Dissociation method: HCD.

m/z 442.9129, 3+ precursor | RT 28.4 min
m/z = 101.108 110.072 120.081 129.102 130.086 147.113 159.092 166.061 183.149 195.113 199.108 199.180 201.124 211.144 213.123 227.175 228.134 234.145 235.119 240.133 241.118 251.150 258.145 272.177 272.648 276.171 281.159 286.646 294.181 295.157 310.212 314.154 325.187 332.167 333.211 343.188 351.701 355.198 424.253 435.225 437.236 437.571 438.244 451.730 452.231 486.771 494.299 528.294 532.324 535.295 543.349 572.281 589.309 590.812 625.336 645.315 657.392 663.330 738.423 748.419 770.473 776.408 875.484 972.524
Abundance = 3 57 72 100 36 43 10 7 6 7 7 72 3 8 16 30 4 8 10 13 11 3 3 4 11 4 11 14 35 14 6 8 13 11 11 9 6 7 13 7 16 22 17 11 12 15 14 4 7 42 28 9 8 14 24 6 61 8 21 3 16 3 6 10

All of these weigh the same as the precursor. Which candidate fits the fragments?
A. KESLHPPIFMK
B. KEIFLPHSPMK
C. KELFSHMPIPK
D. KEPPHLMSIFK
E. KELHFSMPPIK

It is D, KEPPHLMSIFK. b and y ions with a match: 4 for A, 4 for B, 4 for C, 16 for D and 4 for E.

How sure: high, 99%
Peak identities: 101.108 -> a1; 110.072 -> H immonium; 120.081 -> F immonium; 129.102 -> y1-18; 130.086 -> y1-17; 147.113 -> y1; 195.113 -> internal-PP; 201.124 -> internal-SI; 235.119 -> internal-PH; 240.133 -> b2-18; 241.118 -> b2-17; 251.150 -> internal-HL; 258.145 -> b2; 276.171 -> y2-18; 286.646 -> b5-17(2+); 294.181 -> y2; 295.157 -> b5(2+); 343.188 -> b6-17(2+); 351.701 -> b6(2+); 355.198 -> b3; 435.225 -> b4-17; 437.236 -> prec-17(3+); 437.571 -> prec-17(3+) iso1; 438.244 -> y7(2+); 451.730 -> b8-18(2+); 452.231 -> b8-18(2+) iso1; 486.771 -> y8(2+); 494.299 -> y4; 535.295 -> y9(2+); 572.281 -> b5-17; 589.309 -> b5; 590.812 -> b10(2+); 625.336 -> y5; 663.330 -> internal-PPHLMS; 738.423 -> y6; 875.484 -> y7; 972.524 -> y8